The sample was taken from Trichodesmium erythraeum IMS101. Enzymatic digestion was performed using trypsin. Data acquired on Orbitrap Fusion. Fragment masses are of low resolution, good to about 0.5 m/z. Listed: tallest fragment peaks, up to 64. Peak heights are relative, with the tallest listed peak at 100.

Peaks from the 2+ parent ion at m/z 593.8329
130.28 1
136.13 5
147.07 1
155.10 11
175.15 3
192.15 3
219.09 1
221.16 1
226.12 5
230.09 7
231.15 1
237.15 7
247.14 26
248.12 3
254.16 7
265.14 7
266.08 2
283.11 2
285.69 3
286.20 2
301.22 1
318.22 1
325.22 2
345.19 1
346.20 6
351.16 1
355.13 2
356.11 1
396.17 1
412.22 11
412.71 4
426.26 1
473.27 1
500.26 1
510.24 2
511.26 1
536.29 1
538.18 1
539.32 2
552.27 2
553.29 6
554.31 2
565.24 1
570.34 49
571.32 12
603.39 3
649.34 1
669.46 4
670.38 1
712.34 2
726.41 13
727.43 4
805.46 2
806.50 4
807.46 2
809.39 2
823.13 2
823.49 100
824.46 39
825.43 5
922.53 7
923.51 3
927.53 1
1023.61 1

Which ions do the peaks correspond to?
175.15 = y1 +R; 570.34 = y5; 285.69 = y5^2+; 669.46 = y6 +V; 726.41 = y7 +G; 823.49 = y8 +P; 412.22 = y8^2+; 922.53 = y9 +V; 265.14 = b2 +YT; 553.29 = y5-NH3; 806.50 = y8-NH3; 247.14 = b2-H2O; 346.20 = b3-H2O; 237.15 = a2; 554.31 = y5-NH3 13C; 571.32 = y5 13C; 670.38 = y6 13C; 727.43 = y7 13C; 807.46 = y8-NH3 13C; 824.46 = y8 13C; 923.51 = y9 13C

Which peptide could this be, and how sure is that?
YTVPGVPQGLR, secure, 99%

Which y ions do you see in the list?
y1, y5, y6, y7, y8 and y9.

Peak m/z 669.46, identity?
The signal at m/z 669.46 is annotated y6: the last 6 residues (VPQGLR), charge 1+.